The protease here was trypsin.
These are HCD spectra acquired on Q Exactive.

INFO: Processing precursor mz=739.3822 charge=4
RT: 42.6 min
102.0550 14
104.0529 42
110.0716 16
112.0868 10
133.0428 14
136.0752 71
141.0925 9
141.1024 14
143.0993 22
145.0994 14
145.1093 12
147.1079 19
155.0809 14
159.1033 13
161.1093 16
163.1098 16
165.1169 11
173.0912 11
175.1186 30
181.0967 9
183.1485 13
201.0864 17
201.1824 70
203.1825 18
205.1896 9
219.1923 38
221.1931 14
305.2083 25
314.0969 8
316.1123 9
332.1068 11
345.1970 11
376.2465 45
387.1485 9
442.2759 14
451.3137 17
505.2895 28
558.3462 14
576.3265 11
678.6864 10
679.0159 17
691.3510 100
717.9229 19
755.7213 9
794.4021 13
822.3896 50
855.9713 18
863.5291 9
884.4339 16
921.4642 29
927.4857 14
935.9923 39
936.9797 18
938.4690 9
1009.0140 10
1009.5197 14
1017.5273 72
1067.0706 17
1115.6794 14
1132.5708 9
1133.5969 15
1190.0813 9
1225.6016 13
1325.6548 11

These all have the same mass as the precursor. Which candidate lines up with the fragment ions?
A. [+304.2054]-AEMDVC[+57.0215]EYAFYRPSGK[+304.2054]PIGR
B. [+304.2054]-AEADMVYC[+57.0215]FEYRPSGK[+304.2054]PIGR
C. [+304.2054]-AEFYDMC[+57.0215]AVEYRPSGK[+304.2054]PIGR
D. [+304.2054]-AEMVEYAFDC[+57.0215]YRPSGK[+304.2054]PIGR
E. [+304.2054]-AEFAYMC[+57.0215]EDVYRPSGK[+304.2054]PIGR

Select B ([+304.2054]-AEADMVYC[+57.0215]FEYRPSGK[+304.2054]PIGR). The matched b and y ions number 9 for A, 20 for B, 9 for C, 9 for D and 9 for E.

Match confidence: confident, 99%
Fragment annotation:
- 175.1186: y1
- 442.2759: y4
- 1115.6794: y8
- 558.3462: y8^2+
- 717.9229: y10^2+
- 855.9713: y12^2+
- 935.9923: y13^2+
- 1017.5273: y14^2+
- 678.6864: y14^3+
- 1067.0706: y15^2+
- 1132.5708: y16^2+
- 1190.0813: y17^2+
- 1225.6016: y18^2+
- 376.2465: b1
- 505.2895: b2
- 576.3265: b3
- 691.3510: b4
- 822.3896: b5
- 921.4642: b6
- 927.4857: b19^3+
- 1009.0140: y14-NH3^2+
- 794.4021: a5
- 173.0912: int. EA-CO
- 201.0864: int. EA
- 316.1123: int. EAD
- 102.0550: imm. E
- 104.0529: imm. M
- 112.0868: imm. R-NH3
- 133.0428: imm. C(cam)
- 136.0752: imm. Y
- 305.2083: tag ion
- 679.0159: y14^3+ 13C
- 1009.5197: y14-NH3^2+ 13C